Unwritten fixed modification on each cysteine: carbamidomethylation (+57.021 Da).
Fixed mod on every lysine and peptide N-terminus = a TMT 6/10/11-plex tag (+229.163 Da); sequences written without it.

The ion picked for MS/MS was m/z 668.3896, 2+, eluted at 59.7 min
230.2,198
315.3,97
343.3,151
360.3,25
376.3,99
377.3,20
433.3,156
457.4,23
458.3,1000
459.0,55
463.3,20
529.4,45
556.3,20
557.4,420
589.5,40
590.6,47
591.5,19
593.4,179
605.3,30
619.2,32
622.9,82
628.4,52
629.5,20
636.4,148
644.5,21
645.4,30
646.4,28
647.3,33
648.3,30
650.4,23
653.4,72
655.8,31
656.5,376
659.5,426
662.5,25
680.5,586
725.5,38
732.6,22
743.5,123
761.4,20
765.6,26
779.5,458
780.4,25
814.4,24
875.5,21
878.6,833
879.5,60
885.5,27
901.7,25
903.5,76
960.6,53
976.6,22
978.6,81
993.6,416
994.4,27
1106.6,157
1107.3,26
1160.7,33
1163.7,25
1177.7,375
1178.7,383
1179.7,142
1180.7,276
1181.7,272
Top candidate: LDVVSCGK [0.99]
Chemical formula: C52[13C]8H104N12[15N]2O17S; Precursor mass error: +1.0 ppm; Share of listed intensity explained: 67%; Backbone bonds with an ion: 7 of 7; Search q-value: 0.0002; From protein: ATP-dependent RNA helicase DHX8 (DHX8, Q14562); Location: 1091-1098; Observed mass: 1334.765 Da
Peaks accounted for:
230.2,198 (?)
315.3,97 (a1)
343.3,151 (b1)
360.3,25 (?)
376.3,99 (y1)
377.3,20 (y1 isotope)
433.3,156 (y2)
457.4,23 (?)
458.3,1000 (b2)
459.0,55 (?)
463.3,20 (?)
529.4,45 (a3)
556.3,20 (?)
557.4,420 (b3)
589.5,40 (?)
590.6,47 (?)
591.5,19 (?)
593.4,179 (y3)
605.3,30 (?)
619.2,32 (?)
622.9,82 (?)
628.4,52 (a4)
629.5,20 (?)
636.4,148 (?)
644.5,21 (?)
645.4,30 (?)
646.4,28 (?)
647.3,33 (?)
648.3,30 (?)
650.4,23 (?)
653.4,72 (?)
655.8,31 (?)
656.5,376 (b4)
659.5,426 (p-H2O++)
662.5,25 (y4-H2O)
680.5,586 (y4)
725.5,38 (b5-H2O)
732.6,22 (?)
743.5,123 (b5)
761.4,20 (y5-H2O)
765.6,26 (?)
779.5,458 (y5)
780.4,25 (y5 isotope)
814.4,24 (?)
875.5,21 (a6)
878.6,833 (y6)
879.5,60 (y6 isotope)
885.5,27 (b6-H2O)
901.7,25 (?)
903.5,76 (b6)
960.6,53 (b7)
976.6,22 (y7-NH3)
978.6,81 (?)
993.6,416 (y7)
994.4,27 (y7 isotope)
1106.6,157 (?)
1107.3,26 (?)
1160.7,33 (?)
1163.7,25 (?)
1177.7,375 (?)
1178.7,383 (?)
1179.7,142 (?)
1180.7,276 (?)
1181.7,272 (?)

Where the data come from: Species sampled: Homo sapiens. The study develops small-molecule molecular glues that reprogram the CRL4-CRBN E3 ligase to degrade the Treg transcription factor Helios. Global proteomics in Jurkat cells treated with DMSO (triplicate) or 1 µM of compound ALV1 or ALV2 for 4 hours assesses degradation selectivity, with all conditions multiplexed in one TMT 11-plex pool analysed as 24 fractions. The sample: run type: fraction series; strain: Jurkat; material: cells; health: T-cell acute lymphoblastic leukemia cell line; time: 4 hours; tmt channels: vehicle (DMSO) x3, ALV1 1 µM, ALV2 1 µM; fraction: 9. Enzyme: trypsin. Spectra were recorded on Orbitrap Fusion Lumos using CID fragmentation. Low-resolution MS/MS; allow 0.5 m/z on fragment masses.